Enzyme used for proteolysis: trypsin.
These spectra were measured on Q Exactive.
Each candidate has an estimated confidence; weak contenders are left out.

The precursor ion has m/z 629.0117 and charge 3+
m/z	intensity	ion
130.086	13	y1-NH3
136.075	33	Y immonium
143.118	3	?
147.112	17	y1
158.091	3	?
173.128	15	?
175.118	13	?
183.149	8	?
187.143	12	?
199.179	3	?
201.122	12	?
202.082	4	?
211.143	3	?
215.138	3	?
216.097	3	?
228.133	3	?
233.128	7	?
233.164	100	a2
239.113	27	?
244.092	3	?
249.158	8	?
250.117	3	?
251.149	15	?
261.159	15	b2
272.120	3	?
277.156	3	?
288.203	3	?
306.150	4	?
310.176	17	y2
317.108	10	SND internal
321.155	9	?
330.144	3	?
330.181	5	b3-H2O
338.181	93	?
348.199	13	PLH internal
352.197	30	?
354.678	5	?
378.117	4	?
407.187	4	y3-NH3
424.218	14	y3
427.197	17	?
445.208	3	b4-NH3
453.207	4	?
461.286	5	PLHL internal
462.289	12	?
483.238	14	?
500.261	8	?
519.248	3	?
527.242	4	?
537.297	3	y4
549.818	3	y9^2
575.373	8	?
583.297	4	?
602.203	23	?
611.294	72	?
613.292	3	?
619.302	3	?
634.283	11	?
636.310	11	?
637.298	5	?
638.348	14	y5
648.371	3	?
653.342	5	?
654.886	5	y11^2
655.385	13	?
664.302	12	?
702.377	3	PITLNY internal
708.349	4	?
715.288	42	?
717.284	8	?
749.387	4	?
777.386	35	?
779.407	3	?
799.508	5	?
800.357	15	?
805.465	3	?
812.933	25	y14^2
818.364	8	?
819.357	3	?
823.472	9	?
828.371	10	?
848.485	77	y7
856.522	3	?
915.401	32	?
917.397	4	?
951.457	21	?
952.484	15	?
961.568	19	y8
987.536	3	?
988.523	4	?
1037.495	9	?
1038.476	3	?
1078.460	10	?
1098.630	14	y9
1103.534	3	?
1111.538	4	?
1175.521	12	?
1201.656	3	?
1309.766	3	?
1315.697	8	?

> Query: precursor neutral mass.
1884.013 Da; that is (m/z − 1.00728) times 3.

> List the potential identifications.
1) FISNDPLHLPITLNYK 99%